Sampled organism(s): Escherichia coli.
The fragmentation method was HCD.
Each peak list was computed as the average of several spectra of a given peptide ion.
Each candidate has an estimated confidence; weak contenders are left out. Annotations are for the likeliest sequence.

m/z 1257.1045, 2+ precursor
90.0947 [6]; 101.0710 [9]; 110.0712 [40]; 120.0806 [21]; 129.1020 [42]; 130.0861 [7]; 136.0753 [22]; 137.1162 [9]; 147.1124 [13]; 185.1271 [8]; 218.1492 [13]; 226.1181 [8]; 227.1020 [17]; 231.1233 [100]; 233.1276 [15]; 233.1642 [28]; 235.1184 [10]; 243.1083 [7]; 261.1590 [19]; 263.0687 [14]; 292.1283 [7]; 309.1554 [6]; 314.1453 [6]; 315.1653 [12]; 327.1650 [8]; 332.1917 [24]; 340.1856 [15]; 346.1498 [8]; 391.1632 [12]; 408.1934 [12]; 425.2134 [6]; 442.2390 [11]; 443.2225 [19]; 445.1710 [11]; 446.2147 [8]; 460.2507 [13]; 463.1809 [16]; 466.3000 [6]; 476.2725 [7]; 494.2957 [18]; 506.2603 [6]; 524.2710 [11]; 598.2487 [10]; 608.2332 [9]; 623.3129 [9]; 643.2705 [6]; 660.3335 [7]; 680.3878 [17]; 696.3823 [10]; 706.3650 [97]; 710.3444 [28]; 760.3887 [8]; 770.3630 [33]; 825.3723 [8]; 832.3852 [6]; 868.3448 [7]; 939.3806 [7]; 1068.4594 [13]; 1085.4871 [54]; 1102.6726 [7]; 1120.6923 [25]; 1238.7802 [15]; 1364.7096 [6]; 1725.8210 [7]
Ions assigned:
- 147.1124: y1 +K
- 218.1492: y2 +A
- 332.1917: y3 +N
- 460.2507: y4 +Q
- 623.3129: y5 +Y
- 710.3444: y6 +S
- 825.3723: y7 +D
- 1085.4871: y9 +PY
- 1725.8210: y15
- 261.1590: b2 +FI
- 408.1934: b3 +M[Oxidation]
- 129.1020: y1-H2O
- 130.0861: y1-NH3
- 315.1653: y3-NH3
- 442.2390: y4-H2O
- 443.2225: y4-NH3
- 1068.4594: y9-NH3
- 770.3630: b6-H2O
- 1364.7096: b12-CH4SO
- 233.1642: a2
- 227.1020: internal-PE
- 235.1184: internal-HP
- 243.1083: internal-QN
- 263.0687: internal-M[Oxidation]D
- 292.1283: internal-YQ
- 314.1453: internal-QNA
- 340.1856: internal-PEI
- 391.1632: internal-M[Oxidation]DK
- 463.1809: internal-PYDS
- 101.0710: immonium Q
- 110.0712: immonium H
- 120.0806: immonium F
- 136.0753: immonium Y
Best hit: FIM[Oxidation]DKHPEITTVPYDSYQNAK
Posterior probability: 99%
Monoisotopic mass: 2512.1944 Da | Share of listed intensity explained: 54% | Bonds covered: 11 of 20 | Protein match: Putative ABC transporter arginine-binding protein 2 (artI, P30859) | Organism: Escherichia coli